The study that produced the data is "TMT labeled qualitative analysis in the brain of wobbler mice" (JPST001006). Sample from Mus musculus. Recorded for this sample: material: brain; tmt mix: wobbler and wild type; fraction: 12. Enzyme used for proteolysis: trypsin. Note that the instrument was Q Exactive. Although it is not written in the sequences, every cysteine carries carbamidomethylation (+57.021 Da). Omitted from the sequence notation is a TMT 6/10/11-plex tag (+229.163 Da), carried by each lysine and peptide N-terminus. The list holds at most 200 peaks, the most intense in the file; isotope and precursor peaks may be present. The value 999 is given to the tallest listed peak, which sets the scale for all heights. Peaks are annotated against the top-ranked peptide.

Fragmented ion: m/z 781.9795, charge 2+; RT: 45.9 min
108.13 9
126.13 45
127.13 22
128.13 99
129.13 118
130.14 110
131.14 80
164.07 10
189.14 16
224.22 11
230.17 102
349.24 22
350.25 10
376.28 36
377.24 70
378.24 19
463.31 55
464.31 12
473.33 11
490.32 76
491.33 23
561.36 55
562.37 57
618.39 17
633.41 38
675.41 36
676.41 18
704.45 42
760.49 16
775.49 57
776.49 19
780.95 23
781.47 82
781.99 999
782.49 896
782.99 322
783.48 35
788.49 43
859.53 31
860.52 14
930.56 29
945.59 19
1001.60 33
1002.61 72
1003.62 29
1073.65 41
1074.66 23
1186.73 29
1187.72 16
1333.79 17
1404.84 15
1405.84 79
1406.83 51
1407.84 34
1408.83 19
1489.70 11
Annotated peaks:
ion	m/z
y1	376.28
y2	463.31
y3	562.37
y4	633.41
y5	704.45
y6	775.49
y8	945.59
y9	1002.61
y10	1073.65
y11	1186.73
b1	377.24
b2	490.32
b3	561.36
b4	618.39
b5	675.41
b6	788.49
b7	859.53
b8	930.56
b9	1001.60
a1	349.24
a6	760.49
precursor²⁺	781.99
whole tag	230.17
tag reporter	126.13
tag reporter	127.13
tag reporter	128.13
tag reporter	129.13
tag reporter	130.14
tag reporter	131.14
a1+i	350.25
b1+i	378.24
y2+i	464.31
b2+i	491.33
b5+i	676.41
y6+i	776.49
precursor²⁺+i	782.49
precursor²⁺+2i	782.99
b7+i	860.52
y9+i	1003.62
y10+i	1074.66
y11+i	1187.72
Matches:
1) FLAGGIAAAVSK 0.99
Modified residues: only the fixed ones; Molecular formula: C67[13C]8H125N15[15N]2O18; Precursor error: -9.8 ppm; Matched intensity: 90%; Bond coverage: 11 of 11; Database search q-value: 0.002; Source protein: ADP/ATP translocase 1 (Slc25a4, P48962); Residues the ladder does not order: none